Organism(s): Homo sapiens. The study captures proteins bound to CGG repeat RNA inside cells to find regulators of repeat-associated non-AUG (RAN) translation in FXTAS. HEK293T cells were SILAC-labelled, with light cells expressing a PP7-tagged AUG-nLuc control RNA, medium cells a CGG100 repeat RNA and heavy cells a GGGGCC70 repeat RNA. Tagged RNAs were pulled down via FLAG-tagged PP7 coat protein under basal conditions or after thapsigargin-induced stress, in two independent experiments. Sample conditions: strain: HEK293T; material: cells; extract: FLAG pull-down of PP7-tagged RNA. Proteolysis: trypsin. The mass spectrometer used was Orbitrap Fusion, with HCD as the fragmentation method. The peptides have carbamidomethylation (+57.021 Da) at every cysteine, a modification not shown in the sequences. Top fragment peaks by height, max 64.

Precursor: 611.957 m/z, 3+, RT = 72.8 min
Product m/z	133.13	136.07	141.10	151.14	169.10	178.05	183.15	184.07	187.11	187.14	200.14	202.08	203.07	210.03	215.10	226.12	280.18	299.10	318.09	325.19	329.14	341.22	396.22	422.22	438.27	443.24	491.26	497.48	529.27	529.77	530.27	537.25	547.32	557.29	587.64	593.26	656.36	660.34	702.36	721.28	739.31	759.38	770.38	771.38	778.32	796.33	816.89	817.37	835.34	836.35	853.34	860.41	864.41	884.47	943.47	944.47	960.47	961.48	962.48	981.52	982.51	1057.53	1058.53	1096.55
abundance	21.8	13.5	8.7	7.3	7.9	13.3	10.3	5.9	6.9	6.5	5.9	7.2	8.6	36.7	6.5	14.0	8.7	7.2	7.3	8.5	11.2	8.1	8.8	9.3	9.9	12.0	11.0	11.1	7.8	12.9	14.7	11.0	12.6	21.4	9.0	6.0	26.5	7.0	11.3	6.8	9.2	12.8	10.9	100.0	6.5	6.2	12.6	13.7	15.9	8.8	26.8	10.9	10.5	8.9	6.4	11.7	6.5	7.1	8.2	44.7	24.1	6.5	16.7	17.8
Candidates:
#1 GGSDDSSK[Label:2H(4)]DPIDVNYEK[Label:2H(4)] (0.99)
Elemental formula: C75H108[2H]8N20O33
Theoretical neutral mass: 1832.8516 Da
Organism: Homo sapiens
Observed mass: 1832.849 Da
Order not fixed by the main ion series: D5-K8
Marked peaks: 151.14 -> y1, 280.18 -> y2, 443.24 -> y3, 557.29 -> y4, 656.36 -> y5, 771.38 -> y6, 884.47 -> y7, 981.52 -> y8, 491.26 -> y8^2+, 1096.55 -> y9, 759.38 -> y13^2+, 816.89 -> y14^2+, 860.41 -> y15^2+, 202.08 -> b3, 853.34 -> b9, 133.13 -> y1-H2O, 184.07 -> b3-H2O, 299.10 -> b4-H2O, 721.28 -> b8-NH3, 835.34 -> b9-H2O, 187.11 -> int DV-CO, 203.07 -> int SD, 215.10 -> int DV, 318.09 -> int SDD, 329.14 -> int DVN, 422.22 -> int DSSK[Label:2H(4)], 136.07 -> Imm-Y